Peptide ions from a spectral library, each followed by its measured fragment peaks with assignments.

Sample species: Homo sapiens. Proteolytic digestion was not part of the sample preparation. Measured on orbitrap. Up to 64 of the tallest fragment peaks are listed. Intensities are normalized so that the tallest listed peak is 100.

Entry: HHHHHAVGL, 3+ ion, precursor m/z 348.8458
1044.534 : 12
990.537 : 7
828.412 : 6
804.362 : 4
757.340 : 19 = b6
747.348 : 1
729.345 : 11 = a6
686.302 : 28 = b5
658.309 : 21 = a5
648.275 : 6
630.258 : 1
620.284 : 1
577.237 : 4
566.263 : 1
559.236 : 1
549.243 : 18 = b4
531.236 : 1 = b4-H2O
523.254 : 1
521.245 : 3 = a4
457.218 : 1 = b8²⁺
447.342 : 1
440.180 : 4
422.167 : 1
412.184 : 4 = b3
394.174 : 14 = b3-H2O
275.125 : 26 = b2
272.982 : 9
272.881 : 2
271.116 : 5
258.099 : 6
254.868 : 4
247.131 : 5 = a2
243.135 : 2
228.124 : 3
217.082 : 20
209.105 : 4 = internal-HA
203.103 : 4
189.124 : 20 = y2
189.087 : 18
171.113 : 3 = y2-H2O
171.076 : 1
154.050 : 2
143.118 : 27
137.066 : 2
136.076 : 1
132.102 : 37 = y1
129.102 : 4
122.081 : 4
120.081 : 1
110.072 : 100 = Imm-H
104.071 : 1
93.045 : 1
86.097 : 79 = Imm-L/I
85.102 : 1
84.081 : 4
84.045 : 6
83.061 : 1
Conf.: 99%

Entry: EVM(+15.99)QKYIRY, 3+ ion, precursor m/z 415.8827
1245.627 : 35 = parent
1163.621 : 9
1146.599 : 10
1115.576 : 2
1017.520 : 18 = y7
1015.496 : 6
982.481 : 16
953.520 : 8 = y7-CH4SO
936.494 : 7
918.482 : 8
870.482 : 2 = y6
853.456 : 24 = y6-NH3
831.423 : 3
742.426 : 15 = y5
733.401 : 5
618.318 : 2
614.330 : 64 = y4
593.228 : 2
488.302 : 2
451.267 : 44 = y3
426.742 : 6
403.196 : 3
375.170 : 3 = internal-VM(+15.99)Q
371.716 : 2 = y5²⁺
364.124 : 3
363.203 : 3 = y5-NH3²⁺
358.143 : 18 = b3-H2O
345.978 : 3
338.182 : 23 = y2
323.172 : 2
321.156 : 4 = y2-NH3
311.170 : 5
294.145 : 5
288.203 : 4
278.113 : 3
276.102 : 6 = internal-M(+15.99)Q
267.141 : 5
253.166 : 4
249.159 : 2
249.098 : 2
244.129 : 2
240.134 : 10
239.151 : 7
226.119 : 2
222.123 : 2
220.006 : 3
212.105 : 3
211.107 : 9 = b2-H2O
201.124 : 16 = a2
187.108 : 3
183.113 : 100
182.082 : 3 = y1
166.087 : 5
165.069 : 7
165.054 : 2
155.118 : 5
138.092 : 5
136.076 : 42 = Imm-Y
129.102 : 34
120.081 : 23
110.072 : 6
102.056 : 9 = a1
101.072 : 4 = Imm-Q
86.097 : 22 = Imm-L/I
Conf.: 99%

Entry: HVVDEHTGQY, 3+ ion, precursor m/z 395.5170
1184.531 : 15 = parent
986.436 : 3 = b9-NH3
892.427 : 5
875.403 : 10 = b8
857.392 : 11 = b8-H2O
831.376 : 6
818.377 : 5 = b7
772.377 : 3
767.334 : 1
750.311 : 2
717.335 : 11 = b6
656.300 : 3
639.273 : 4
638.291 : 2
621.263 : 2
582.256 : 2
580.273 : 13 = b5
481.204 : 3 = internal-VDEH
471.708 : 2
451.231 : 12 = b4
425.181 : 2 = internal-EHTG
424.196 : 1 = internal-HTGQ
420.188 : 2
407.172 : 2
400.688 : 3 = b7-H2O²⁺
387.679 : 2
350.148 : 1
345.174 : 3
336.204 : 3 = b3
318.194 : 3 = b3-H2O
306.121 : 1
293.113 : 3 = y2-NH3
280.155 : 2
267.109 : 3 = internal-EH
249.160 : 2
249.098 : 1 = internal-EH-H2O
247.108 : 10
239.154 : 3
239.115 : 2 = internal-HT
237.135 : 26 = b2
230.115 : 1
209.140 : 28 = a2
202.087 : 3
192.114 : 1
182.082 : 22 = y1
165.055 : 20
164.118 : 3
159.076 : 2 = internal-TG
154.608 : 1
153.066 : 2
147.044 : 2
138.066 : 3
136.076 : 100 = Imm-Y
129.103 : 2
123.045 : 3
119.050 : 7
110.072 : 49 = Imm-H
107.050 : 1
101.071 : 5 = Imm-Q
91.055 : 4
88.040 : 1 = Imm-D
86.097 : 2
84.081 : 1
84.045 : 24 = Imm-E-H2O
Conf.: 99%

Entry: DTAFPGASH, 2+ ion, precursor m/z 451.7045
686.320 : 4 = y7
651.389 : 3
615.288 : 15 = y6
608.297 : 3
601.256 : 7
537.261 : 3
485.210 : 34
478.647 : 3
468.221 : 100 = y5
432.203 : 4
371.170 : 12 = y4
349.183 : 4
331.161 : 6
314.147 : 2 = y3
313.151 : 16 = internal-PGAS
311.146 : 42
295.140 : 4
288.120 : 19 = b3
270.109 : 69 = b3-H2O
263.847 : 2
242.114 : 7
234.614 : 9 = y5²⁺
230.153 : 3
229.118 : 2
226.118 : 6 = internal-PGA
225.097 : 7 = y2-H2O
223.107 : 7
219.733 : 2
217.082 : 16 = b2
213.087 : 2
201.124 : 12
199.072 : 51 = b2-H2O
191.118 : 4
189.087 : 30 = a2
187.108 : 3
185.093 : 7
183.113 : 7
182.081 : 4
173.093 : 3 = internal-TA
173.055 : 2
171.077 : 3
165.055 : 3
155.081 : 7 = internal-PG
145.529 : 2
145.519 : 2
144.066 : 21
140.070 : 4
139.124 : 22
136.076 : 13
134.045 : 2
132.102 : 2
129.102 : 20
129.067 : 2 = internal-GA
120.081 : 43 = Imm-F
118.087 : 2
110.072 : 17 = Imm-H
102.056 : 9
101.071 : 2 = internal-GA-CO
88.040 : 6 = a1
86.097 : 29
84.081 : 11
84.045 : 11
74.061 : 11 = Imm-T
72.082 : 39
Conf.: 99%